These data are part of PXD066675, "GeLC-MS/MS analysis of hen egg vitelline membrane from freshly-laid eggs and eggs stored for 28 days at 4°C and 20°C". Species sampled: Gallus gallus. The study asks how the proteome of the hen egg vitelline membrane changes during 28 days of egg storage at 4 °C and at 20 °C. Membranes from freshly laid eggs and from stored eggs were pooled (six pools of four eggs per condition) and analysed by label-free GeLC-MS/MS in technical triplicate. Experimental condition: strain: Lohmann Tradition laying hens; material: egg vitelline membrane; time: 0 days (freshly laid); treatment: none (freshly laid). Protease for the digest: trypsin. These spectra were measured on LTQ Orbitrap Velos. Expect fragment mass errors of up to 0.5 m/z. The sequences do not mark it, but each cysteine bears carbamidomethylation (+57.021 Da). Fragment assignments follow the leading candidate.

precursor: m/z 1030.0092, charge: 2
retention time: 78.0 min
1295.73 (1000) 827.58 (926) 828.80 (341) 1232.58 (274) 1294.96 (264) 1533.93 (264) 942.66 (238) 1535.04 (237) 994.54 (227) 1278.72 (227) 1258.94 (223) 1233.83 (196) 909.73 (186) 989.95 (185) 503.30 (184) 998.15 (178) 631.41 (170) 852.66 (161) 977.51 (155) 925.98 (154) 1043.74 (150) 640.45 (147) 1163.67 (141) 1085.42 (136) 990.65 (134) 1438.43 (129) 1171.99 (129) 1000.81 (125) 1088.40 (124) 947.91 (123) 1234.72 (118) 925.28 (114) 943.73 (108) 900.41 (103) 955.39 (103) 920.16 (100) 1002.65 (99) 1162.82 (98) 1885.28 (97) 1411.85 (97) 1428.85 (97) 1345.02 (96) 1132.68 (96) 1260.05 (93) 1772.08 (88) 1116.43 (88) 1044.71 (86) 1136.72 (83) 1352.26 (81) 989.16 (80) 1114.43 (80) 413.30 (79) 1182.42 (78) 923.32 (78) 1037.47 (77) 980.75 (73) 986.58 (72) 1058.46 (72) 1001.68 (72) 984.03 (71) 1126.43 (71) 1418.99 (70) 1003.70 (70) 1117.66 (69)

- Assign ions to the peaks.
  503.30 y4 | 631.41 y5 +Q | 827.58 y7 +PV | 942.66 y8 +D | 1043.74 y9 +T | 1258.94 y11 +SQ | 1418.99 y12 +C | 1533.93 y13 +D | 852.66 y15 2+ +AV | 1232.58 b11 | 1428.85 b13 +PV | 1772.08 b16 +QSQ | 1411.85 b13-NH3 | 943.73 y8 13C | 1044.71 y9 13C | 1260.05 y11 13C | 1535.04 y13 13C

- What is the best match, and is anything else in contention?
    EILAVDCSQTDPVQSQLR, 99%